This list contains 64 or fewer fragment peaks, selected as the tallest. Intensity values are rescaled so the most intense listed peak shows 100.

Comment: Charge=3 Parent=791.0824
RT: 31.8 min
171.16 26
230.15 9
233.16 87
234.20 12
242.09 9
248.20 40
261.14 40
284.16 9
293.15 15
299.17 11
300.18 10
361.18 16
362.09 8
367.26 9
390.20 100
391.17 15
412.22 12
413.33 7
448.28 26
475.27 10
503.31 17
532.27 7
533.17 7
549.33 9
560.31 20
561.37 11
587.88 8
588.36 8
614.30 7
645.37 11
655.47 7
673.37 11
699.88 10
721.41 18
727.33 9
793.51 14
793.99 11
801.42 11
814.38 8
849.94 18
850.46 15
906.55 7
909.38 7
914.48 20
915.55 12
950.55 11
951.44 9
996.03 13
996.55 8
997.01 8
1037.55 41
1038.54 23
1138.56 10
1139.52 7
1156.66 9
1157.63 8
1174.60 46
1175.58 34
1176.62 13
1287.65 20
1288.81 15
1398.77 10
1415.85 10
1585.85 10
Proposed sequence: GLIPYEIGIQIHSNDC[+57.0215]LSITK (prob. 99%)
Formula: C105H171N27O33S | Intensity explained: 45% | Backbone bonds with an ion: 16 of 20 | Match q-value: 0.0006 | From protein: Small ribosomal subunit protein uS3c (rps3, Q08365) | Position in protein: 84-104 | Taxon: Chlamydomonas reinhardtii | Observed mass: 2370.225 Da | Order not fixed by the main ion series: G1-L2, G8-I9, N14-D15, T20-K21
What each peak is: b2 at 171.16, y2-H2O at 230.15, y2 at 248.20, b3 at 284.16, y3 at 361.18, y4 at 448.28, y5 at 561.37, y10++ at 587.88, a6 at 645.37, b6-H2O at 655.47, b6 at 673.37, y6 at 721.41, y14++ at 793.51, y15++ at 849.94, y16++ at 914.48, y8 at 950.55, y8 13C at 951.44, y17++ at 996.03, y9 at 1037.55, y9 13C at 1038.54, y10 at 1174.60, y10 13C at 1175.58, y11 at 1287.65, y11 13C at 1288.81, y12 at 1415.85, y14 at 1585.85

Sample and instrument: The sample was sourced from Chlamydomonas reinhardtii. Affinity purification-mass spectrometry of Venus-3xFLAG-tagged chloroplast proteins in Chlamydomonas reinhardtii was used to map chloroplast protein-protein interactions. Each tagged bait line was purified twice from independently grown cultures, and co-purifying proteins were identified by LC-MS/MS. Conditions of this sample: material: cells; genotype: expressing Venus-3xFLAG-tagged chloroplast protein; treatment: anti-FLAG affinity purification; medium: TP medium, air bubbling, 150 umol photons m-2 s-1 light; extract: FLAG pull-down eluate, in-gel tryptic digest. Enzyme used for proteolysis: trypsin. Note that the instrument was Orbitrap Fusion Lumos. Low-resolution MS/MS; allow 0.5 m/z on fragment masses.